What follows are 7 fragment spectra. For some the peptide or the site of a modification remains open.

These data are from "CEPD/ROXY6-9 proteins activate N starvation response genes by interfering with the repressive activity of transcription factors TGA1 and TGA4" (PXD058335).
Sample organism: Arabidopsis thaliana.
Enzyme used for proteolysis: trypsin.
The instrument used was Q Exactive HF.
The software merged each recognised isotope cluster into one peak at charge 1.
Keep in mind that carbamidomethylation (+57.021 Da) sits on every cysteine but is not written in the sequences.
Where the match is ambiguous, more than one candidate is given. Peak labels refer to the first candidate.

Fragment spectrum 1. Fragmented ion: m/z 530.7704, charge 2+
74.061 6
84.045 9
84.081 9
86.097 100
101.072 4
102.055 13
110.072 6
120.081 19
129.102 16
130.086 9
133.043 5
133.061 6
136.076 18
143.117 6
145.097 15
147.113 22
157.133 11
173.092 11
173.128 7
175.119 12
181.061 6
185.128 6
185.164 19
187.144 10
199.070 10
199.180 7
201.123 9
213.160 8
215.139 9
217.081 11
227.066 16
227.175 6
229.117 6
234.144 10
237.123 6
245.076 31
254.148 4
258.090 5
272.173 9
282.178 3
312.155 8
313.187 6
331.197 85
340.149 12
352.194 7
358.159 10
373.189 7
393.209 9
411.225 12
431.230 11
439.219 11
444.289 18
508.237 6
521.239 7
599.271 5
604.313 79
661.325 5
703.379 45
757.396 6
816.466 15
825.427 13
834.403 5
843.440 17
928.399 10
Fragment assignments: y1 +K at 147.113; y2 +S at 234.144; y3 +P at 331.197; y5 +CL at 604.313; y6 +V at 703.379; y6++ at 352.194; y7 +L at 816.466; b2 +ED at 245.076; b3 +L at 358.159; y1-H2O at 129.102; y1-NH3 at 130.086; y3-H2O at 313.187; b2-H2O at 227.066; b3-H2O at 340.149; b4-H2O at 439.219; a1 at 102.055; a2 at 217.081; internal LV-CO at 185.164; internal DL-CO at 201.123; internal LV at 213.160; internal DL at 229.117; internal LVC at 373.189; immonium E-H2O at 84.045; immonium K-NH3 at 84.081; immonium L/I at 86.097; immonium C(cam) at 133.043
Interpretation: EDLVCLPSK (prob. 99%)
Theoretical neutral mass: 1059.5270 Da | Matched intensity: 63% | Precursor neutral mass: 1059.526 Da

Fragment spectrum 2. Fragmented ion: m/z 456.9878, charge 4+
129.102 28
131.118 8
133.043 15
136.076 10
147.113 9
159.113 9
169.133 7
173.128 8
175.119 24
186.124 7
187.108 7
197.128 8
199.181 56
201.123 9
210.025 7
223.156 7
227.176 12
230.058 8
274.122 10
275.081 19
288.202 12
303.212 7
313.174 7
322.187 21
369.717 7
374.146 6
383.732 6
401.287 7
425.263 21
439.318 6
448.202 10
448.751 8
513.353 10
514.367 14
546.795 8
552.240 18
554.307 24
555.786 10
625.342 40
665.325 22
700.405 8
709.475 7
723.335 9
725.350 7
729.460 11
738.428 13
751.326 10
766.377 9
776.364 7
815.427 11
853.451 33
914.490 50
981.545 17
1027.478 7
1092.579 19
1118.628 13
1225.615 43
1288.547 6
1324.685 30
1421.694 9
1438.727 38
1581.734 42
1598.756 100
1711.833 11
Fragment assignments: y1 +R at 175.119; y2 +L at 288.202; y3 +H at 425.263; y4 +E at 554.307; y5 +A at 625.342; y5++ at 313.174; y6 +I at 738.428; y6++ at 369.717; y7 +D at 853.451; y8 +K at 981.545; y10 +DE at 1225.615; y11 +V at 1324.685; y12 +N at 1438.727; y13 +C at 1598.756; y14 +I at 1711.833; b2 +II at 227.176; y9-H2O at 1092.579; y9-H2O++ at 546.795; y12-NH3 at 1421.694; y13-NH3 at 1581.734; a2 at 199.181; internal IC at 274.122; internal CN at 275.081; internal CNV at 374.146; immonium C(cam) at 133.043
Interpretation: IICNVDEKDIAEHLR (prob. 99%)
Theoretical neutral mass: 1823.9200 Da | Matched intensity: 59% | Precursor neutral mass: 1823.922 Da

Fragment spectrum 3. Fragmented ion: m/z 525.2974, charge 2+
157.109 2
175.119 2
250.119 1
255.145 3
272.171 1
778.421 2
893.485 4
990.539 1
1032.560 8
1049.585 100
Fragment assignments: y1 +R at 175.119; y2 +P at 272.171; y7 at 893.485; b6 at 778.421; y1-H2O at 157.109; y2-NH3 at 255.145; precursor at 1049.585
Interpretation: RHEELIPR (prob. 45%); RHEELLPR (prob. 45%)
Leucine and isoleucine cannot be told apart here.
Precursor neutral mass: 1048.580 Da

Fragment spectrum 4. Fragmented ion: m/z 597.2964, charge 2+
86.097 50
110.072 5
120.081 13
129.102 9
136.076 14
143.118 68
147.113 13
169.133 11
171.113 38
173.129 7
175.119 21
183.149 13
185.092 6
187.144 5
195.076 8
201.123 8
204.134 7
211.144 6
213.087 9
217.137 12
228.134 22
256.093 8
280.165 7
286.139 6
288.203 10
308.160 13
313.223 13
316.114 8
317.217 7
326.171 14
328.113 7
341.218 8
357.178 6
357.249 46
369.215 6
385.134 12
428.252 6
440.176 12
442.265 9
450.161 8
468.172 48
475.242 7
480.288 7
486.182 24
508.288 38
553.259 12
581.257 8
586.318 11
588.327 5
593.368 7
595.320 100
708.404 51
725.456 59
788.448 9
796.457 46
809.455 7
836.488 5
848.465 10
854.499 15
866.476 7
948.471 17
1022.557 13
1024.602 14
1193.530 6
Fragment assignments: y1 +R at 175.119; y2 +I at 288.203; y4 +GY at 508.288; y5 +S at 595.320; y6 +L at 708.404; y7 +T at 809.455; y8 +G at 866.476; b2 +[Gln->pyro-Glu]-QT at 213.087; b3 +D at 328.113; b4 +G at 385.134; b5 +T at 486.182; y8-H2O at 848.465; b2-H2O at 195.076; b5-H2O at 468.172; b6-H2O at 581.257; a2 at 185.092; immonium L/I at 86.097; immonium Y at 136.076
Interpretation: [Gln->pyro-Glu]-QTDGTLSGYIR (prob. 99%)
Theoretical neutral mass: 1192.5724 Da | Matched intensity: 40% | From protein: Coatomer subunit beta-2 (At4g31490, Q9SV20) | Precursor neutral mass: 1192.578 Da

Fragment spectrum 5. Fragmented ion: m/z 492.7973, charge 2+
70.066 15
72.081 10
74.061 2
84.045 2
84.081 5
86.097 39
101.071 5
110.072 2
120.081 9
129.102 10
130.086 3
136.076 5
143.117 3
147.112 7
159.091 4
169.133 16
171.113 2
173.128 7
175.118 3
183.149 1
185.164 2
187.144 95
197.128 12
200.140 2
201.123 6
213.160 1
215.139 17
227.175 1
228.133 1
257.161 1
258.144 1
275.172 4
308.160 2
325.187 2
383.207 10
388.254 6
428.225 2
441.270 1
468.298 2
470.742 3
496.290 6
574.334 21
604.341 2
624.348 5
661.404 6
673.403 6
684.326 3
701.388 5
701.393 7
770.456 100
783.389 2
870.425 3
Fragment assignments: y1 +K at 147.112; y2 +Q at 275.172; y3 +L at 388.254; y4 +W at 574.334; y5 +V at 673.403; y6 +P at 770.456; b2 +TL at 215.139; y1-H2O at 129.102; y1-NH3 at 130.086; y2-H2O at 257.161; y2-NH3 at 258.144; b2-H2O at 197.128; a1 at 74.061; a2 at 187.144; internal PVW at 383.207; internal LPVW at 496.290; internal PVWLQ at 624.348; immonium P at 70.066; immonium V at 72.081; immonium Q-NH3 at 84.045; immonium K-NH3 at 84.081; immonium L/I at 86.097; immonium Q at 101.071; immonium W at 159.091
Interpretation: TLPVWLQK (prob. 99%)
Theoretical neutral mass: 983.5804 Da | Matched intensity: 79% | Precursor neutral mass: 983.580 Da

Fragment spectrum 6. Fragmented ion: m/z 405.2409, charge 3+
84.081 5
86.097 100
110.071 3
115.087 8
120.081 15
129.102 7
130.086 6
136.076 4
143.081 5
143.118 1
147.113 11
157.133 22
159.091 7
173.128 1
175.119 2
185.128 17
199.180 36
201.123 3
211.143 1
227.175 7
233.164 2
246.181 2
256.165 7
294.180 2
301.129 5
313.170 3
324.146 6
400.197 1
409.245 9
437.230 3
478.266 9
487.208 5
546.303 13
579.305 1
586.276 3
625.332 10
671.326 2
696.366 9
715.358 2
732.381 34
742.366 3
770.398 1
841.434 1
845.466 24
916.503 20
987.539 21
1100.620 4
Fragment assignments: y1 +K at 147.113; y2 +V at 246.181; y3 +Y at 409.245; y4 +H at 546.303; y5 +W at 732.381; y6 +I at 845.466; y7 +A at 916.503; y8 +A at 987.539; y9 +I at 1100.620; b2 +II at 227.175; y1-H2O at 129.102; y1-NH3 at 130.086; y5-NH3 at 715.358; a2 at 199.180; internal AA-CO at 115.087; internal AA at 143.081; internal IA-CO at 157.133; internal IA at 185.128; internal IAA at 256.165; internal HY at 301.129; internal WH at 324.146; internal HYV at 400.197; internal IWH at 437.230; internal WHY at 487.208; internal WHYV at 586.276; immonium K-NH3 at 84.081; immonium L/I at 86.097; immonium H at 110.071; immonium Y at 136.076; immonium W at 159.091
Interpretation: IIAAIWHYVK (prob. 99%)
Theoretical neutral mass: 1212.7019 Da | Matched intensity: 86% | Precursor neutral mass: 1212.701 Da

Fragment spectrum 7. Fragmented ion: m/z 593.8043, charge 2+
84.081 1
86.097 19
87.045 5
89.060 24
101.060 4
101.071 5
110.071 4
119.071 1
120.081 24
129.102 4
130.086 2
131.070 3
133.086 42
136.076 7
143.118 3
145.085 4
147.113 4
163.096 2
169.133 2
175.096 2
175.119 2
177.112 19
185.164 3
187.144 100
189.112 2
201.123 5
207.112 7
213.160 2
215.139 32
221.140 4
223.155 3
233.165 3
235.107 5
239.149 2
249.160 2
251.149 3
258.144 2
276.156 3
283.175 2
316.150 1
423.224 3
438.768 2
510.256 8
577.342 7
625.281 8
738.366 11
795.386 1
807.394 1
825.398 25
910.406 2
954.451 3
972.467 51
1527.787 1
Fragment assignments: y1 +K at 147.113; y2 +E at 276.156; y3 +F at 423.224; y4 +S at 510.256; y5 +D at 625.281; y6 +L at 738.366; y7 +S at 825.398; y8 +F at 972.467; b2 +TL at 215.139; y1-H2O at 129.102; y1-NH3 at 130.086; y2-H2O at 258.144; y7-H2O at 807.394; y8-H2O at 954.451; a2 at 187.144; internal SL at 201.123; internal FS-CO at 207.112; internal FS at 235.107; internal SLD at 316.150; immonium K-NH3 at 84.081; immonium L/I at 86.097; immonium F at 120.081
Interpretation: TLFSLDSFEK (prob. 99%)
Theoretical neutral mass: 1185.5918 Da | Matched intensity: 66% | Precursor neutral mass: 1185.594 Da